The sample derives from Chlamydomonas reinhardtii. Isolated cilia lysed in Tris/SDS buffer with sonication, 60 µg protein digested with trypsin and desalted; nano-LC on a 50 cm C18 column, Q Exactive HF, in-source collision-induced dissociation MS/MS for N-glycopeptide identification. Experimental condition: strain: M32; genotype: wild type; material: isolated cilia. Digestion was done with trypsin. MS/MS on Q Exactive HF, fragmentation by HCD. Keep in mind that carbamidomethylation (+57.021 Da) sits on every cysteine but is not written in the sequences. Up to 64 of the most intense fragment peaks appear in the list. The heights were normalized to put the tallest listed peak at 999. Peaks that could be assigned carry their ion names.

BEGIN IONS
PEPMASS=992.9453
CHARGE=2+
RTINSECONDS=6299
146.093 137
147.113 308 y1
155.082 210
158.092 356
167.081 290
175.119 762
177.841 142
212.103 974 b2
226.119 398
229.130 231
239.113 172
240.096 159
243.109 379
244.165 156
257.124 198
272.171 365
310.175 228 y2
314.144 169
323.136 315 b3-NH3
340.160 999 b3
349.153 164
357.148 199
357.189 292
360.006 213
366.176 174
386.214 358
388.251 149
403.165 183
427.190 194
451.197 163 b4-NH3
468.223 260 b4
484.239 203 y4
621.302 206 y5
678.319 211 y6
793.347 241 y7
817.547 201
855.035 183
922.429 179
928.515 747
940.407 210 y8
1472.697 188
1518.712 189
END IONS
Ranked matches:
* PNQQYAGSGAAFDGHSSYK	99%
Theoretical neutral mass: 1983.8711 Da
Error: +2.5 ppm
Explained intensity: 36%
Protein match: Uncharacterized protein (CHLRE_14g613550v5, A0A2K3CXE3)
Observed mass: 1983.876 Da
Residues whose order the peaks leave open: P1-N2, Y5-A11